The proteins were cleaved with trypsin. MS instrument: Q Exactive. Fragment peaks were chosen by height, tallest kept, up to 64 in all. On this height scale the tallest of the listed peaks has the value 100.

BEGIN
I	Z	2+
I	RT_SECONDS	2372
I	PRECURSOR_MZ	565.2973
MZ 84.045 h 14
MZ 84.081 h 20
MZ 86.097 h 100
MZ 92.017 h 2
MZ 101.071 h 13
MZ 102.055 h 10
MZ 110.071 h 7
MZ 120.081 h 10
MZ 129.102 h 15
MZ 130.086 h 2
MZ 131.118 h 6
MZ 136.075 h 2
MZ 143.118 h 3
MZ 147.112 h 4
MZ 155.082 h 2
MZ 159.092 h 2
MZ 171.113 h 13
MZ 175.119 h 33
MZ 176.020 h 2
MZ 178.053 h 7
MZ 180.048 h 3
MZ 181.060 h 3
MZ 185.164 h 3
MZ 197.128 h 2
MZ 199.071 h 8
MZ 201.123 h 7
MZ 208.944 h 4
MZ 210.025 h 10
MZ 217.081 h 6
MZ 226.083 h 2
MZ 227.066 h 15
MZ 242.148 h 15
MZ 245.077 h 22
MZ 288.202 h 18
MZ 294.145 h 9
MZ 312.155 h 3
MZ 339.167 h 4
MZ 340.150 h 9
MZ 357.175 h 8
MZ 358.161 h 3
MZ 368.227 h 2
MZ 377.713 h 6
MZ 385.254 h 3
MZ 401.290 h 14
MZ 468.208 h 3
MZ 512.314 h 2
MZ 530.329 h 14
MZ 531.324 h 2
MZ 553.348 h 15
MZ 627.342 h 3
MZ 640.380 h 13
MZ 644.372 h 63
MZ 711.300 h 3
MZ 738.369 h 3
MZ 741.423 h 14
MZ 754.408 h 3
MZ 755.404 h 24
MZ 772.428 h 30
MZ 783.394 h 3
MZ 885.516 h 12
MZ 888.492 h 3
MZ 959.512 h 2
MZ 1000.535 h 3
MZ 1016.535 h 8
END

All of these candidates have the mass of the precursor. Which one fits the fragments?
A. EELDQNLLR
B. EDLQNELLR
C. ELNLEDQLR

Option B. b and y ions matched to peaks: 4 for A, 10 for B and 4 for C.

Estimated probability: 99%
Identified fragments: imm(E-H2O) 84.05, imm(L/I) 86.10, imm(Q) 101.07, a1 102.06, y1 175.12, a2 217.08, b2-H2O 227.07, LQ internal 242.15, b2 245.08, y2 288.20, b3-H2O 340.15, DLQ internal 357.18, b3 358.16, y6-H2O 2+ 377.71, y3 401.29, b4-H2O 468.21, y4-H2O 512.31, y4 530.33, y5-NH3 627.34, y5 644.37, b6-H2O 711.30, y6-NH3 755.40, y6 772.43, y7 885.52, y8 1000.54